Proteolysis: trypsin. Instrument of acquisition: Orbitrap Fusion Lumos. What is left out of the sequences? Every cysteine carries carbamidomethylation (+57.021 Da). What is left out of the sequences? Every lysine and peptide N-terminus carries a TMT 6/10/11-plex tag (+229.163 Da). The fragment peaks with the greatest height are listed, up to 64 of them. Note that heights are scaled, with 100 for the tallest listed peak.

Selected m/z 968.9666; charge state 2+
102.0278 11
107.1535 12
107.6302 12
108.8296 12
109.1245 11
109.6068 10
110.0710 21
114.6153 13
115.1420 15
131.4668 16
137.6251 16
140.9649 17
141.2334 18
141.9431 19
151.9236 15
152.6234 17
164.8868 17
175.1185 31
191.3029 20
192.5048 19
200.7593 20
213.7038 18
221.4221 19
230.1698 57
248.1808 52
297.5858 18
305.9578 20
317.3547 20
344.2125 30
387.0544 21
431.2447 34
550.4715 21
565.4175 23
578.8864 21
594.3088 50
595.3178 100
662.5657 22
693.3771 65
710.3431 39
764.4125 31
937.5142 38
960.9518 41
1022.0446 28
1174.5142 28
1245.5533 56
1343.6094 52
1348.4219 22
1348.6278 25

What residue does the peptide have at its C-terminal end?
Arginine, R.

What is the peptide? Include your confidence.
1. NSYVAGQYDDVASYR, 0.99

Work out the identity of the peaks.
595.3178 = y5 | 693.3771 = b4 | 230.1698 = tag ion | 1343.6094 = y12 | 594.3088 = b3 | 710.3431 = y6 | 431.2447 = b2 | 175.1185 = y1 | 764.4125 = b5 | 344.2125 = b1